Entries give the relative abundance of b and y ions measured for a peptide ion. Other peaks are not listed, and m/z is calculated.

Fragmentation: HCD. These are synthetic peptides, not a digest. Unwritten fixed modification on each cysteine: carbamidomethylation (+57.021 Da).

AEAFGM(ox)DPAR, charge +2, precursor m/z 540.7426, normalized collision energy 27
(175.1190,5) (y1)
(201.0870,88) (b2)
(272.1241,59) (b3)
(303.1392,2) (y5++)
(331.6500,3) (y6++)
(343.2088,28) (y3)
(405.1842,29) (y7++)
(419.1925,5) (b4)
(440.7027,51) (y8++)
(458.2358,13) (y4)
(505.2240,6) (y9++)
(605.2712,12) (y5)
(662.2927,100) (y6)
(809.3610,56) (y7)
(880.3982,72) (y8)
(1009.4407,2) (y9)

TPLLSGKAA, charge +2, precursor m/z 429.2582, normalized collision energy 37
(161.0921,37) (y2)
(199.1077,83) (b2)
(273.6659,1) (y6++)
(289.1870,35) (y3)
(312.1918,61) (b3)
(330.2080,1) (y7++)
(346.2085,45) (y4)
(349.2158,1) (b7++)
(378.7343,31) (y8++)
(384.7343,1) (b8++)
(425.2758,10) (b4)
(433.2405,100) (y5)
(512.3079,3) (b5)
(546.3246,87) (y6)
(569.3293,2) (b6)
(659.4086,42) (y7)
(697.4243,1) (b7)
(756.4614,5) (y8)

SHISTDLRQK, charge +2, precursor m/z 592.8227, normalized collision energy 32
(147.1128,7) (y1)
(225.0982,100) (b2)
(275.1714,2) (y2)
(338.1823,33) (b3)
(425.2143,5) (b4)
(455.7407,3) (b8++)
(480.7773,3) (y8++)
(519.7700,2) (b9++)
(544.3566,30) (y4)
(549.3067,12) (y9++)
(641.2889,7) (b6)
(659.3835,4) (y5)
(760.4312,9) (y6)
(847.4632,74) (y7)
(910.4741,2) (b8)
(960.5472,69) (y8)

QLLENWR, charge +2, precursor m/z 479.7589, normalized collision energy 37
(175.1190,29) (y1)
(242.1499,6) (b2)
(355.2340,2) (b3)
(359.1876,1) (y5++)
(361.1983,19) (y2)
(475.2412,53) (y3)
(604.2838,78) (y4)
(717.3679,100) (y5)
(784.3988,1) (b6)
(830.4519,12) (y6)

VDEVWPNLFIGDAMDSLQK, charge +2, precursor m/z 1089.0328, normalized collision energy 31
(147.1128,5) (y1)
(215.1026,23) (b2)
(275.1714,4) (y2)
(344.1452,100) (b3)
(388.2554,3) (y3)
(443.2137,37) (b4)
(475.2875,13) (y4)
(590.3144,7) (y5)
(629.2930,24) (b5)
(721.3549,10) (y6)
(774.8900,8) (y14++)
(792.3920,16) (y7)
(867.9296,10) (y15++)
(907.4189,10) (y8)
(953.4727,3) (b8)
(964.4404,49) (y9)
(1077.5245,22) (y10)
(1224.5929,27) (y11)
(1337.6770,6) (y12)
(1451.7198,4) (y13)
(1548.7727,40) (y14)
(1734.8519,2) (y15)

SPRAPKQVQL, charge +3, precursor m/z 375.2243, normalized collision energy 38
(132.1019,62) (y1)
(171.1002,4) (b3++)
(185.0921,5) (b2)
(206.6188,5) (b4++)
(255.1452,5) (b5++)
(319.1927,21) (b6++)
(341.1932,41) (b3)
(383.2219,59) (b7++)
(412.2303,66) (b4)
(432.7561,11) (b8++)
(509.2831,13) (b5)
(637.3780,100) (b6)
(765.4366,21) (b7)